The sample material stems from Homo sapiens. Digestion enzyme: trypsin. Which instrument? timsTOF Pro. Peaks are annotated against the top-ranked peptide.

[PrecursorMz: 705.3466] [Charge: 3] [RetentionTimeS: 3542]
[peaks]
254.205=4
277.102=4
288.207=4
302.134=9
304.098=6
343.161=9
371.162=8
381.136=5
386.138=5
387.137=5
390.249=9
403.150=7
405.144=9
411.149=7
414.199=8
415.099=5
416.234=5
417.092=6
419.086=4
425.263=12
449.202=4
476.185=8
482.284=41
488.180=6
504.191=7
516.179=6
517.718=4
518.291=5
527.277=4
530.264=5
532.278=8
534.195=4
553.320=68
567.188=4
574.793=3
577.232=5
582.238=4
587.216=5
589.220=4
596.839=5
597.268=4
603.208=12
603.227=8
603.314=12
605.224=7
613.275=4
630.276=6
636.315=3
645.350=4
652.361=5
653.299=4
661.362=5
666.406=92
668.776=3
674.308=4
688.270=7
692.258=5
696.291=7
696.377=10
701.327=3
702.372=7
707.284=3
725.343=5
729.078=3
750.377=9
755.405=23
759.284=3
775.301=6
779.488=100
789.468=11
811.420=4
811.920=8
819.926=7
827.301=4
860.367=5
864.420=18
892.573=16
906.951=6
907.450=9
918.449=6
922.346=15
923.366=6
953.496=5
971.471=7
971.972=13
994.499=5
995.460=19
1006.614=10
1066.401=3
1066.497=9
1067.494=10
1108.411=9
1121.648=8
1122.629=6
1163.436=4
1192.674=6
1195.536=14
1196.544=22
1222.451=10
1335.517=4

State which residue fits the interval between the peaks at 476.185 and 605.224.
The gap comes to 129.039. The residue that fits is glutamate (E), residue mass 129.043.

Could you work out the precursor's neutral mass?
Mass (neutral) 2113.018 Da, computed as (m/z − 1.00728) × 3.

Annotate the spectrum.
288.207 -> y2, 302.134 -> b3, 304.098 -> internal EC(pam), 387.137 -> internal C(pam)ET-H2O, 390.249 -> y7^2+, 405.144 -> internal C(pam)ET, 425.263 -> y3, 476.185 -> b4, 482.284 -> y4, 553.320 -> y5, 577.232 -> a5, 587.216 -> b5-H2O, 596.839 -> y11^2+, 605.224 -> b5, 652.361 -> y12-H2O^2+, 661.362 -> y12^2+, 666.406 -> y6, 696.377 -> y13-NH3^2+, 755.405 -> y14^2+, 775.301 -> b7-H2O, 779.488 -> y7, 811.420 -> y15-NH3^2+, 819.926 -> y15^2+, 892.573 -> y8, 906.951 -> y16^2+, 907.450 -> y16^2+ iso1, 922.346 -> b8, 971.471 -> y17^2+, 971.972 -> y17^2+ iso1, 1006.614 -> y9, 1108.411 -> b10, 1121.648 -> y10, 1192.674 -> y11, 1222.451 -> b11

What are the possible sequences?
1. TAEC(pam)ETSEADNILLAGHLR, 0.99
Further peaks fit a co-eluting peptide: NVEAMNFADIER (2+), giving 343.161 -> b3, 414.199 -> b4, 603.314 -> y5, 750.377 -> y6, 864.420 -> y7, 995.460 -> y8, 1066.497 -> y9, 1195.536 -> y10